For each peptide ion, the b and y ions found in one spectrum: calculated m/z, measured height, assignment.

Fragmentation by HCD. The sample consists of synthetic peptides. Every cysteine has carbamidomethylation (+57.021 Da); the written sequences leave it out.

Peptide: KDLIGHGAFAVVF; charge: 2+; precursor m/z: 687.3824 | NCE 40
    166.086: 100 "y1"
    244.129: 20 "b2"
    265.155: 41 "y2"
    332.692: 12 "b6^2"
    357.213: 9 "b3"
    361.203: 48 "b7^2"
    396.722: 77 "b8^2"
    470.256: 41 "b9^2"
    505.775: 30 "b10^2"
    527.319: 6 "b5"
    555.309: 9 "b11^2"
    664.378: 22 "b6"
    721.399: 11 "b7"
    792.436: 33 "b8"
    847.446: 3 "y8"
    939.505: 21 "b9"
    1010.542: 52 "b10"
    1109.610: 18 "b11"

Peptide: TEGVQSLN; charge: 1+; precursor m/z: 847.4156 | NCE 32
    133.061: 24 "y1"
    231.098: 47 "b2"
    246.145: 21 "y2"
    288.119: 100 "b3"
    387.187: 49 "b4"
    461.235: 23 "y4"
    515.246: 15 "b5"
    602.278: 9 "b6"

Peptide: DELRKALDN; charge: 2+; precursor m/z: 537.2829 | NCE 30
    133.061: 20 "y1"
    245.077: 19 "b2"
    248.088: 24 "y2"
    357.201: 5 "b6^2"
    358.161: 2 "b3"
    361.172: 4 "y3"
    413.743: 24 "b7^2"
    415.248: 35 "y7^2"
    432.209: 2 "y4"
    471.256: 100 "b8^2"
    479.769: 32 "y8^2"
    514.262: 10 "b4"
    560.304: 5 "y5"
    642.357: 10 "b5"
    713.394: 17 "b6"
    716.405: 6 "y6"
    826.478: 29 "b7"
    829.489: 5 "y7"
    941.505: 13 "b8"

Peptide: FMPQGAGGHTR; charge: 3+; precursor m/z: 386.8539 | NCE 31
    175.119: 13 "y1"
    207.116: 7 "y3^2"
    235.627: 4 "y4^2"
    264.138: 12 "y5^2"
    276.167: 16 "y2"
    279.116: 4 "b2"
    299.656: 6 "y6^2"
    328.167: 13 "y7^2"
    392.196: 4 "y8^2"
    413.226: 6 "y3"
    440.723: 19 "y9^2"
    470.247: 7 "y4"
    527.268: 30 "y5"
    598.306: 14 "y6"
    655.327: 100 "y7"
    783.386: 35 "y8"

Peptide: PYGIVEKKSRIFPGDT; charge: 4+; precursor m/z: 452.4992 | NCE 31
    120.066: 100 "y1"
    235.092: 11 "y2"
    261.123: 25 "b2"
    318.145: 23 "b3"
    386.893: 2 "b10^3"
    389.167: 2 "y4"
    431.229: 22 "b4"
    458.269: 5 "b8^2"
    473.610: 47 "b12^3"
    501.785: 16 "b9^2"
    505.961: 6 "b13^3"
    516.291: 24 "y14^3"
    524.968: 43 "b14^3"
    530.297: 13 "b5"
    563.310: 65 "b15^3"
    579.835: 26 "b10^2"
    636.377: 7 "b11^2"
    659.340: 7 "b6"
    709.911: 24 "b12^2"
    786.948: 7 "b14^2"
    787.435: 6 "b7"
    1158.663: 7 "b10"

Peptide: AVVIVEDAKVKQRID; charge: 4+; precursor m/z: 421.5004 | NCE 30
    134.045: 5 "y1"
    171.113: 18 "b2"
    270.181: 4 "b3"
    319.866: 3 "y8^3"
    358.208: 1 "y9^3"
    383.265: 2 "b4"
    403.230: 3 "y3"
    434.245: 3 "y11^3"
    443.777: 3 "y7^2"
    471.940: 2 "y12^3"
    479.296: 20 "y8^2"
    531.289: 6 "y4"
    536.809: 17 "y9^2"
    601.330: 40 "y10^2"
    640.882: 2 "b12^2"
    650.865: 100 "y11^2"
    659.383: 11 "y5"
    707.407: 21 "y12^2"
    758.452: 12 "y6"
    886.547: 3 "y7"
    957.584: 2 "y8"
    1072.611: 3 "y9"

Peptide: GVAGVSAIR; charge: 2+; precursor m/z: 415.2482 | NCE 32
    157.097: 31 "b2"
    175.119: 11 "y1"
    228.134: 6 "b3"
    273.174: 1 "y5^2"
    285.156: 5 "b4"
    288.203: 2 "y2"
    359.240: 6 "y3"
    446.272: 48 "y4"
    545.341: 13 "y5"
    602.362: 55 "y6"
    655.377: 3 "b8"
    673.399: 100 "y7"